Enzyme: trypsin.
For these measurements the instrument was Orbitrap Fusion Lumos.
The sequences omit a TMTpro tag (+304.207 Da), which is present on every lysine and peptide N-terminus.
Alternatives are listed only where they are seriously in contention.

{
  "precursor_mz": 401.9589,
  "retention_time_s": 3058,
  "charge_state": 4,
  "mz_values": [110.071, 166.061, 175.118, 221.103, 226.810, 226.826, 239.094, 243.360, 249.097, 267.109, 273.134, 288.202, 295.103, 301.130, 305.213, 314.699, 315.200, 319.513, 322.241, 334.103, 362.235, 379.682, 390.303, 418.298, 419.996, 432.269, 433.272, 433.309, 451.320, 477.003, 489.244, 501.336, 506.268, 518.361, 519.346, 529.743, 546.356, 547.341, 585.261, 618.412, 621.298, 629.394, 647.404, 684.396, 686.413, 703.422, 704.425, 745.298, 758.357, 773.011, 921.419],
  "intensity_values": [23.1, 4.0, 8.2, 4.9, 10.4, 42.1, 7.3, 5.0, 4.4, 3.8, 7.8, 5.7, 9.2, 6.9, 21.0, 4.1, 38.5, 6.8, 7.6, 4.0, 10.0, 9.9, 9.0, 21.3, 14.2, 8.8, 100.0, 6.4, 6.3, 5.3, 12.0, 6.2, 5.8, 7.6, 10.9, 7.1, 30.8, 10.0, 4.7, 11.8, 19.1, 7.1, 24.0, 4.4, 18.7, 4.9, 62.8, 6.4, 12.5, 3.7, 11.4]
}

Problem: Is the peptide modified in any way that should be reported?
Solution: Yes, the peptide bears dioxidation on W7.

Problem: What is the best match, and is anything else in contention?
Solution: IEHYHDW[+31.9898]LR [90%]

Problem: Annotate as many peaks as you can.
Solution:
y1: 175.12
y2: 288.20
y3: 506.27
y4: 621.30
y5: 758.36
y5^2: 379.68
y6: 921.42
y7^2: 529.74
b1: 418.30
b2: 547.34
b3: 684.40
y3-17: 489.24
y8-18^2: 585.26
a1: 390.30
a2: 519.35
Imm-H: 110.07
whole tag: 305.21

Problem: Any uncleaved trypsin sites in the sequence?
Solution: No missed cleavages.

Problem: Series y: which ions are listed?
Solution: y1, y2, y3, y4, y5, y6 and y7.

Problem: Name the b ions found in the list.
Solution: b1, b2 and b3.